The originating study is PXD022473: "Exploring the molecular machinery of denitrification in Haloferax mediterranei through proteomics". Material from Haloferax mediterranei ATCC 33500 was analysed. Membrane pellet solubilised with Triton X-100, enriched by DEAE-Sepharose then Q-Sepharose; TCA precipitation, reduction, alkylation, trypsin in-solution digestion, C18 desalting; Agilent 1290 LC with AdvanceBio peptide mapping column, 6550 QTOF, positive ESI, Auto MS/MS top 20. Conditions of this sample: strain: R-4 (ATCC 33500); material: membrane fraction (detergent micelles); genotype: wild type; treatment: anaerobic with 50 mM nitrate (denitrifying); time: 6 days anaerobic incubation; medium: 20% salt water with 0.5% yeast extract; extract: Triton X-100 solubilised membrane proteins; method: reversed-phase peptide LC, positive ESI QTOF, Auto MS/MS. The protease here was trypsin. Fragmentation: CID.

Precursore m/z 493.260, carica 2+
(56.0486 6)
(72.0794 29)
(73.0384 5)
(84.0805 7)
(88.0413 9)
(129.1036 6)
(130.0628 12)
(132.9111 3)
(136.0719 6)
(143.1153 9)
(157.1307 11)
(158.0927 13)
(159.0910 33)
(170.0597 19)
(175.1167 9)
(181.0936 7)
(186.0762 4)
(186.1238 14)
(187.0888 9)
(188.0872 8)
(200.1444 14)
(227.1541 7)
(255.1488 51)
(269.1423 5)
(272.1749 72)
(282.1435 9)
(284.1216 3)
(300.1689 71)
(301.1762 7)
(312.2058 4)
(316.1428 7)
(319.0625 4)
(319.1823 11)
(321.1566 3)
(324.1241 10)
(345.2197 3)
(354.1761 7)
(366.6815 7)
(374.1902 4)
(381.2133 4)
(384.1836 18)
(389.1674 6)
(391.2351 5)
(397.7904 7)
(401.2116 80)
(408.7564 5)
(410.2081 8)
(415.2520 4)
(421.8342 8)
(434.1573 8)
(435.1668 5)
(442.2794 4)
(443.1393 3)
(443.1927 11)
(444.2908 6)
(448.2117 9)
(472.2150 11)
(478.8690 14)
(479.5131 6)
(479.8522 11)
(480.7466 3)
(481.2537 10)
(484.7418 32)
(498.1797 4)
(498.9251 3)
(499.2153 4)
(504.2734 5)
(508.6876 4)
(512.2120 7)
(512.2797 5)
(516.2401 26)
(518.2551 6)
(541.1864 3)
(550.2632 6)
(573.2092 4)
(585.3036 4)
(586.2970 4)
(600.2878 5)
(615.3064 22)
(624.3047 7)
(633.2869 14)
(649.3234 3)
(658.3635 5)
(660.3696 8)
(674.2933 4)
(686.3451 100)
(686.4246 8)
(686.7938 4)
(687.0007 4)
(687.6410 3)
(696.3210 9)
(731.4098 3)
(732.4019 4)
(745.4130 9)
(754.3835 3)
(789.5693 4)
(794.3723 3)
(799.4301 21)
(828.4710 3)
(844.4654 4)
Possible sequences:
* WLAVDPER (very strong)
Molecular formula: C45H68N12O13
Bonds covered: 6 of 7
Source protein: C4-dicarboxylate ABC transporter permease (HFX_2976, I3R8T0)
Location: 181-188
Species: Haloferax mediterranei
Measured neutral mass: 984.505 Da
Residues whose order the peaks leave open: P6-E7
Ion assignments:
72.08: imm. V
158.09: y1-NH3
159.09: imm. W
175.12: y1
272.17: a2
300.17: b2
384.18: y3-NH3
401.21: y3
484.74: p-NH3++
499.22: y4-NH3
516.24: y4
585.30: b5
615.31: y5
686.35: y6
799.43: y7